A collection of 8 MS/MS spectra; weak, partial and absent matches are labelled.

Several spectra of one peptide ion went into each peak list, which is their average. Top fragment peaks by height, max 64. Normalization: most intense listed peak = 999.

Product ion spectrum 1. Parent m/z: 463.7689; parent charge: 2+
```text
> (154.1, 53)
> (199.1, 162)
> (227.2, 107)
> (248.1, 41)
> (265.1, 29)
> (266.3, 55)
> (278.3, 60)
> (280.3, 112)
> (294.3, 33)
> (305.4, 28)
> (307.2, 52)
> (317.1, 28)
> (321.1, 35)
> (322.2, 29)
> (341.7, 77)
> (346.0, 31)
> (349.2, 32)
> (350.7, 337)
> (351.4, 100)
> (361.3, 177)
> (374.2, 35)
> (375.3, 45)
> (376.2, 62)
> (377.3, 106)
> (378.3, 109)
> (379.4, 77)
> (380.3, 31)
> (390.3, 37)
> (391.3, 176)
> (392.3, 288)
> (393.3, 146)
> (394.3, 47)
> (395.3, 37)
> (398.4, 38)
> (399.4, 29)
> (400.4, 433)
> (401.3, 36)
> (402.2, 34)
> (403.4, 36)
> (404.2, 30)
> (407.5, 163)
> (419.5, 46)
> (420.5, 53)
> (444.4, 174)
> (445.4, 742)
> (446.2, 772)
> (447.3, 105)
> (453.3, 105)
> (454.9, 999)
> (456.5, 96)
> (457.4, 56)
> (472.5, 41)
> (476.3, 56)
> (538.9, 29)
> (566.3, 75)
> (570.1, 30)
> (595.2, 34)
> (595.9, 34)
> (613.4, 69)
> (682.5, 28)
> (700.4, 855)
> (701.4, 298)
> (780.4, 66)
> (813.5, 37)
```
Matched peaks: y2 at 248.1, y3 at 361.3, y4 at 476.3, y5 at 613.4, y6 at 700.4, y6++ at 350.7, y7 at 813.5, y7++ at 407.5, b2 at 227.2, b5 at 566.3, b7 at 780.4, a2 at 199.1, parent-H2O++ at 454.9, y6 isotope at 701.4
Candidate peptides:
1. LLSHDLTK: high

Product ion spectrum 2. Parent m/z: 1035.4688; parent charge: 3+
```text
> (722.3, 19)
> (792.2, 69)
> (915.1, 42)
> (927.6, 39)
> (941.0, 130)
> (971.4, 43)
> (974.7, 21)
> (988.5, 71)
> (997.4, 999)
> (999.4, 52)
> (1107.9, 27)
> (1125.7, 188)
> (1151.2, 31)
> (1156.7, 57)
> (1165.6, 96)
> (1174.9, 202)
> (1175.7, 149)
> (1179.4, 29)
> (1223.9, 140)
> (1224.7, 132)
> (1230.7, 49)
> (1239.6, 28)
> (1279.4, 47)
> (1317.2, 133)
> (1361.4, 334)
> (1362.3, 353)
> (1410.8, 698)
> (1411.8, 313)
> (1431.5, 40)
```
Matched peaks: y13++ at 792.2, y20++ at 1223.9, b10 at 1179.4, y20-H3PO4++ at 1174.9, y24-H3PO4++ at 1361.4, b9-NH3 at 999.4, a9 at 988.5
Candidate peptides:
1. VWTSGQVEEYDLDADDINS[Phospho]RVEMKPK: low
2. VWTS[Phospho]GQVEEYDLDADDINSRVEMKPK: very low
3. VWT[Phospho]SGQVEEYDLDADDINSRVEMKPK: very low
Localization is not certain.

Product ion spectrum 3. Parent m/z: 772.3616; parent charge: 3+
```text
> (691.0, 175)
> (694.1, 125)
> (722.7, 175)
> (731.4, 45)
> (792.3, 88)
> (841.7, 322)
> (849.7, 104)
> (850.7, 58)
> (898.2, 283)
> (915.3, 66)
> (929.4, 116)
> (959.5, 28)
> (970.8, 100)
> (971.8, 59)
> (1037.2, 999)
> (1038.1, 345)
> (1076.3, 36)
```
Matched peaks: y7 at 929.4, y11++ at 691.0, y14++ at 841.7, y15++ at 898.2, y17++ at 1037.2, b12++ at 694.1, y14-H3PO4++ at 792.3, b16-H3PO4++ at 915.3
Candidate peptides:
1. NKDYLSITSNLHS[Phospho]PFENQK: medium
2. NKDYLS[Phospho]ITSNLHSPFENQK: very low
3. NKDYLSITS[Phospho]NLHSPFENQK: very low
Localization is not certain.

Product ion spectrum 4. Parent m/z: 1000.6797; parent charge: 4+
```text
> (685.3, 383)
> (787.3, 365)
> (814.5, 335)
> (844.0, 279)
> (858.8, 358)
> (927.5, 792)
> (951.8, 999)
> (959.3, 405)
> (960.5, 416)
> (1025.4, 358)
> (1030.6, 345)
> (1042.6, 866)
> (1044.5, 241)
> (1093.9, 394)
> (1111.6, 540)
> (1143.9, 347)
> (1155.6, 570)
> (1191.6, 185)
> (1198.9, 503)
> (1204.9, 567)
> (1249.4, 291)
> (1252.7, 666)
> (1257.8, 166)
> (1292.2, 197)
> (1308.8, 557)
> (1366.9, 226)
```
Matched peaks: y6 at 787.3, y21++ at 1308.8, y29+++ at 1198.9, b5 at 685.3, b6 at 814.5, b7 at 927.5, b8 at 1042.6, b9 at 1155.6, b21-H3PO4++ at 1249.4, y25+++ or b8-NH3 at 1025.4, b18++ or b27-H3PO4+++ at 1093.9
Candidate peptides:
1. KYDYDEIDLNDDDDDIIDNKS[Phospho]FDKNNYSYNIK: medium
2. KYDYDEIDLNDDDDDIIDNKSFDKNNYS[Phospho]YNIK: very low
Localization is not certain.

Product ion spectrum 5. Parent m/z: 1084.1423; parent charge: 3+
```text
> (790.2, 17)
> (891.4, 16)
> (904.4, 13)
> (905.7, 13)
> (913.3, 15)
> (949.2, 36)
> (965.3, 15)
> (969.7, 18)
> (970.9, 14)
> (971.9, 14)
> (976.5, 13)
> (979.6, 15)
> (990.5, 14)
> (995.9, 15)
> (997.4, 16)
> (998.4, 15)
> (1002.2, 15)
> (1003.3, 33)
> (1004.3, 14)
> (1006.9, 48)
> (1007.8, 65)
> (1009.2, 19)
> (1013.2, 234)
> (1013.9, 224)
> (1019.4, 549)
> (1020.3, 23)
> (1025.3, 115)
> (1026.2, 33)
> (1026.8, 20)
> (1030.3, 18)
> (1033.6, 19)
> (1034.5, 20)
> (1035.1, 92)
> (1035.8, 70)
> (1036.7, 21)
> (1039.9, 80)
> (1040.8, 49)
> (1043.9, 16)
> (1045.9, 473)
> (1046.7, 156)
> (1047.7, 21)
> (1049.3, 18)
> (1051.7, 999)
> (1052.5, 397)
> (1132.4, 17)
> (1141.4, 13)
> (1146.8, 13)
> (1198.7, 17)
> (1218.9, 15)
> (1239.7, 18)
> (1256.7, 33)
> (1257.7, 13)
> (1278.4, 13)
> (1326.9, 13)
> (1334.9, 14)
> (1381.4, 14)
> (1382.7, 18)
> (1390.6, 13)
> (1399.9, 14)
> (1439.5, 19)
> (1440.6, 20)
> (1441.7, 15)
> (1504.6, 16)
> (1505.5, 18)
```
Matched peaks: b10 at 1256.7, y17-H3PO4++ at 1006.9, y25-H3PO4+++ at 1013.9, parent-H3PO4+++ at 1051.7, b10 isotope at 1257.7
Candidate peptides:
1. NKIENYEHIDNAS[Phospho]S[Phospho]EISNKENC[Carbamidomethyl]LIQK: very low
2. NKIENYEHIDNASS[Phospho]EIS[Phospho]NKENC[Carbamidomethyl]LIQK: very low
3. NKIENYEHIDNAS[Phospho]SEIS[Phospho]NKENC[Carbamidomethyl]LIQK: very low
Localization is not certain.

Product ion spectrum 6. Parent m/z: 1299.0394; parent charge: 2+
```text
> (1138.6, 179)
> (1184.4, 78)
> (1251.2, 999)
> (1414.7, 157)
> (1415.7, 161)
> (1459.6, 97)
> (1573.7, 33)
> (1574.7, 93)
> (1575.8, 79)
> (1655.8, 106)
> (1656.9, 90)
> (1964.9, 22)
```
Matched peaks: y9 at 1138.6, y11 at 1414.7, y13 at 1655.8, b11 at 1459.6, b12 at 1573.7, b15 at 1964.9, b13-H3PO4 at 1574.7, y11 isotope at 1415.7, b13-H3PO4 isotope at 1575.8, y13 isotope at 1656.9
Candidate peptides:
1. HYES[Phospho]DTELQYLNVEYNQDEK: low
2. HY[Phospho]ESDTELQYLNVEYNQDEK: very low
3. HYESDT[Phospho]ELQYLNVEYNQDEK: very low
Localization is not certain.

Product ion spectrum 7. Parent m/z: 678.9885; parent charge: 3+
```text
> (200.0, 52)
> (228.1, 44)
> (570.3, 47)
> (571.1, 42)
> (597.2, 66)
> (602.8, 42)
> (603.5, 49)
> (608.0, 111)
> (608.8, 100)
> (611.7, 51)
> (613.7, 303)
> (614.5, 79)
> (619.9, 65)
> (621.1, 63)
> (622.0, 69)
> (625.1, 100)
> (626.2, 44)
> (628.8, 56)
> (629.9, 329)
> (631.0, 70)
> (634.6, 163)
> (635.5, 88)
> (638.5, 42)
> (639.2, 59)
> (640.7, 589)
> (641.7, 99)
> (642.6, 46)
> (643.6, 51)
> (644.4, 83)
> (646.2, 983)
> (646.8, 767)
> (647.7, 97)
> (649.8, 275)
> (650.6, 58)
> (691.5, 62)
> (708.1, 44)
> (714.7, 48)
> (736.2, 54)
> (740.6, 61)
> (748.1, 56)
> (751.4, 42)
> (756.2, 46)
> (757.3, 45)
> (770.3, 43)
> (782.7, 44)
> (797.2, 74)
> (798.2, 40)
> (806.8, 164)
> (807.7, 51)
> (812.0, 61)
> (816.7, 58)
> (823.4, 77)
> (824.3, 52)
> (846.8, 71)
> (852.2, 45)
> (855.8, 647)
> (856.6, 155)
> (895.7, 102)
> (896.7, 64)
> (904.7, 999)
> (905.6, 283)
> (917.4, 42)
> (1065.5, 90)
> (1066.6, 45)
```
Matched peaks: y10++ at 649.8, y11++ at 740.6, y14++ at 904.7, b2 at 228.1, y11-H3PO4++ at 691.5, y12-H3PO4++ at 748.1, y13-H3PO4++ at 812.0, y14-H3PO4++ at 855.8
Candidate peptides:
1. NISQIT[Phospho]IKT[Phospho]NDDEKKK: medium
2. NIS[Phospho]QITIKT[Phospho]NDDEKKK: very low
Localization is not certain.

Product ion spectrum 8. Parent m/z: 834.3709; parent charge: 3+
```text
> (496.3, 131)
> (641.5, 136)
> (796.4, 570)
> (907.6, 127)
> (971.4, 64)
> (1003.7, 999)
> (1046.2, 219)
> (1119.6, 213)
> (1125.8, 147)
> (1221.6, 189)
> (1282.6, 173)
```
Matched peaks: y4 at 496.3, y19+++ at 796.4, b10++ at 641.5, b16++ at 1003.7, b18-H2O++ at 1125.8
Candidate peptides:
1. DRNYINNDLYSNS[Phospho]NELVYSK: very low
2. DRNYINNDLYS[Phospho]NSNELVYSK: very low
3. DRNYINNDLY[Phospho]SNSNELVYSK: very low
Localization is not certain.

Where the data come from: The sample analysed here came from Plasmodium falciparum. These are CID spectra. The fragment scans are low resolution (about ±0.5 m/z).